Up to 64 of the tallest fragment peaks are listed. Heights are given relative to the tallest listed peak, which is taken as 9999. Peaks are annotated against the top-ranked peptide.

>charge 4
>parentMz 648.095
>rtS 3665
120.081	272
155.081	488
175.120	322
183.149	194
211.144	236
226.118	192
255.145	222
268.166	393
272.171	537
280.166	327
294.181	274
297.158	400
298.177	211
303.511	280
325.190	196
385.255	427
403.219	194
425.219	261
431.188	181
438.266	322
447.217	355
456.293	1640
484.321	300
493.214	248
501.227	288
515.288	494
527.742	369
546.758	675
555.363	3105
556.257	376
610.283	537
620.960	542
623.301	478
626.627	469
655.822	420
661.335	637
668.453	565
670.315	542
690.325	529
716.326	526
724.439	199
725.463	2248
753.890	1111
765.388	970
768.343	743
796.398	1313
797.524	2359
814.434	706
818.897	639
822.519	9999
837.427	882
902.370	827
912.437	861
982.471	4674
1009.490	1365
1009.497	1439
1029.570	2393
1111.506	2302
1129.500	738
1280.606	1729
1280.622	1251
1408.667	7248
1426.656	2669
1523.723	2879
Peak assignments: 175.120 = y1 +R, 272.171 = y2 +P, 385.255 = y3 +I, 456.293 = y4 +A, 555.363 = y5 +V, 668.453 = y6 +I, 725.463 = y7 +G, 822.519 = y8 +P, 226.118 = b3 +GAP, 297.158 = b4 +A, 1129.500 = b12, 670.315 = b14 2+ +PL, 447.217 = b14 3+, 1426.656 = b15 +S, 1523.723 = b16 +P, 818.897 = b17 2+ +I, 255.145 = y2-NH3, 1111.506 = b12-H2O, 556.257 = b12-H2O 2+, 1408.667 = b15-H2O, 155.081 = int(PG), 183.149 = int(PL-CO), 211.144 = int(PL), 268.166 = int(PGI), 280.166 = int(PLS-H2O), 298.177 = int(PLS)
Top hit: GAPAGSHDHPTTPLSPIMPGIVAIPR
Estimated confidence: almost certain
Modifications: none | Calculated monoisotopic mass: 2588.3533 Da | Matched intensity: 56% | Source protein: Uncharacterized protein (CHLRE_07g338050v5, A8JCE9) | Location: 33-58 | Specificity: one end was not made by the enzyme | Order taken from the database: G1-P3, G5-T12, P13-L14

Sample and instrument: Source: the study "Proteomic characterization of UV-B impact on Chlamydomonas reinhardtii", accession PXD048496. organism=Chlamydomonas reinhardtii. Sample details: material: cells, membrane-enriched pellet; treatment: control (UV-B blocked); time: 16 h; medium: High Salt Medium. The enzyme used for digestion was trypsin. Spectrometer: Q Exactive HF.